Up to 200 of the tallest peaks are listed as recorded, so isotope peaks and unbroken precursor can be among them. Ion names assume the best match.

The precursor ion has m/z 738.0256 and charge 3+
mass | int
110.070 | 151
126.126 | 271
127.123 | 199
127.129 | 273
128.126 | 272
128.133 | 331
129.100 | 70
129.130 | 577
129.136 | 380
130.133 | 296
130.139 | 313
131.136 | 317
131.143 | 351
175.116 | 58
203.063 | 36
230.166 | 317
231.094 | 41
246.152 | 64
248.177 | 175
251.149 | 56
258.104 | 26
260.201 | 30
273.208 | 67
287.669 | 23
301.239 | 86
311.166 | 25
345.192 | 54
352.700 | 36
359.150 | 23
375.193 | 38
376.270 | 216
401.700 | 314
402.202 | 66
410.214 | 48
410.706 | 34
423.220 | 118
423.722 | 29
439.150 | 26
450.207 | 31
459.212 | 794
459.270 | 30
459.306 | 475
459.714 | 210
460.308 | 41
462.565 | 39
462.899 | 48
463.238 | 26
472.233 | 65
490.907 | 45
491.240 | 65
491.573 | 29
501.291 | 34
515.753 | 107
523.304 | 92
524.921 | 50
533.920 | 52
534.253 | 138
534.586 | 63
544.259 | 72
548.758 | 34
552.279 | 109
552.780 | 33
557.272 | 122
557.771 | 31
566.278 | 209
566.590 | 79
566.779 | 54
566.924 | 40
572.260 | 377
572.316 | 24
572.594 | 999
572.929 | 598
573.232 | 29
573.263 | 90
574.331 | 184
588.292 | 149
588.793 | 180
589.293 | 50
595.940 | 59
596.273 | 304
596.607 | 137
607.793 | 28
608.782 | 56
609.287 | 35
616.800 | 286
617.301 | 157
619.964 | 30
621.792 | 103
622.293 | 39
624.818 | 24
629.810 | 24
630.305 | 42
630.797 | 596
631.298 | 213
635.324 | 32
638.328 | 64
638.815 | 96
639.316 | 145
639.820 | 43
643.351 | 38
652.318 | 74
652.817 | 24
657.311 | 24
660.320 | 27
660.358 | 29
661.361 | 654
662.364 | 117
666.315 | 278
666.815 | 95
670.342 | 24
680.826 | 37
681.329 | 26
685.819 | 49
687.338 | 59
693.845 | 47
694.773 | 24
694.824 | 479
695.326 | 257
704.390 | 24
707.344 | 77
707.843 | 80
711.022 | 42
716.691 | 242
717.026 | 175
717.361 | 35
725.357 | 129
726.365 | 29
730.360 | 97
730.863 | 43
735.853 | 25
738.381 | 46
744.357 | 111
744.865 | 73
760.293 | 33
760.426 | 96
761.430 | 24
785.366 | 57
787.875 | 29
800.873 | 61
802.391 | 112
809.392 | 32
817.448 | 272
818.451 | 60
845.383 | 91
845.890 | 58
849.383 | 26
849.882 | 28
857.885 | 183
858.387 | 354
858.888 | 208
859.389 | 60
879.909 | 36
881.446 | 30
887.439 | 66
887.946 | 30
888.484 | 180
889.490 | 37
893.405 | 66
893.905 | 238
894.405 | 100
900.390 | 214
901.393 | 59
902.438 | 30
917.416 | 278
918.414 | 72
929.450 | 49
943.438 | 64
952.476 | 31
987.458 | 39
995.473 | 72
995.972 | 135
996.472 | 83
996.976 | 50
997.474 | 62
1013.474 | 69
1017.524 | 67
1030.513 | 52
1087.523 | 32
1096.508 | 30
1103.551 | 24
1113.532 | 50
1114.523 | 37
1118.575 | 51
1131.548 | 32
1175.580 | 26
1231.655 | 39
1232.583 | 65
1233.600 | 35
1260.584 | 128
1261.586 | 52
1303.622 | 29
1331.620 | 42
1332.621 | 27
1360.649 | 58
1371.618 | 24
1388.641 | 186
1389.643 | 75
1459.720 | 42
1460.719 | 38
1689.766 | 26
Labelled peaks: tag reporter (126.126), tag reporter (127.123), tag reporter (127.129), tag reporter (128.126), tag reporter (128.133), tag reporter (129.130), tag reporter (129.136), tag reporter (130.133), tag reporter (130.139), tag reporter (131.136), tag reporter (131.143), cleaved tag (230.166), b2++ (251.149), internal EAG (258.104), b1 (345.192), internal TEAG (359.150), y1 (376.270), b4++ (401.700), b4++ iso1 (402.202), b5-H2O++ (450.207), b5++ (459.212), y2-CH4SO (459.306), b5++ iso1 (459.714), y2-CH4SO iso1 (460.308), b2 (501.291), b6++ (515.753), y2 (523.304), b7-H2O++ (557.272), b7-H2O++ iso1 (557.771), b7++ (566.278), b7++ iso1 (566.779), internal RWDD (573.232), y3-CH4SO (574.331), b8-H2O++ (621.792), b8-H2O++ iso1 (622.293), b8++ (630.797), b8++ iso1 (631.298), y3 (638.328), b9-H2O++ (657.311), y4-CH4SO (661.361), y4-CH4SO iso1 (662.364), b9++ (666.315), b9++ iso1 (666.815), b3-NH3 (670.342), b10-H2O++ (685.819), b10++ (694.824), b10++ iso1 (695.326), y4-H2O (707.344), p-CH4SO+++ (716.691), p-CH4SO+++ iso1 (717.026), p-CH4SO+++ iso2 (717.361), y4 (725.357), y4 iso1 (726.365), b11++ (744.357), b11++ iso1 (744.865), y5-CH4SO (760.426), y5-CH4SO iso1 (761.430), b4-NH3 (785.366), b12++ (787.875), b4 (802.391), y6-CH4SO (817.448), y6-CH4SO iso1 (818.451), b13++ (845.383), b13++ iso1 (845.890), y6 (881.446), y7-CH4SO (888.484), y7-CH4SO iso1 (889.490), b5-NH3 (900.390), b5-NH3 iso1 (901.393), b5 (917.416), b5 iso1 (918.414), y7 (952.476), b6-NH3 (1013.474), y8-CH4SO (1017.524), a7 (1103.551), b7-H2O (1113.532), y9-CH4SO (1118.575), b7 (1131.548), y10-CH4SO (1231.655), a8 (1232.583), b8 (1260.584), b8 iso1 (1261.586), a9 (1303.622), b9 (1331.620), b9 iso1 (1332.621), a10 (1360.649), b10-NH3 (1371.618), b10 (1388.641), b10 iso1 (1389.643), b13 (1689.766)
Proposed peptides:
1. [TMT6plex]-DRWDDLTEAGVSDM[Oxidation]K[TMT6plex] - 99%
Modifications: a TMT 6/10/11-plex tag on the N-terminus, oxidation on M14 and a TMT 6/10/11-plex tag on K15 | Chemical formula: C88[13C]8H152N22[15N]2O33S | Calculated mass: 2211.0883 Da | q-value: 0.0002 | Protein: Podocalyxin (Podxl, Q9R0M4) | Location: 375-389 | Organism: Mus musculus | Precursor neutral mass: 2211.055 Da | Residues whose order the peaks leave open: W3-D4

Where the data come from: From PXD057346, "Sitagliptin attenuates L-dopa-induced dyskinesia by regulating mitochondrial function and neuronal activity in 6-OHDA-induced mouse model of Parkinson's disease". Species: Mus musculus. The sample: run type: fraction series; material: striatum; mixed conditions: vehicle + L-dopa and sitagliptin + L-dopa; fraction: fraction 07. The peptides come from proteins digested with trypsin. The instrument in this experiment was Orbitrap Exploris 240; ions were fragmented by HCD.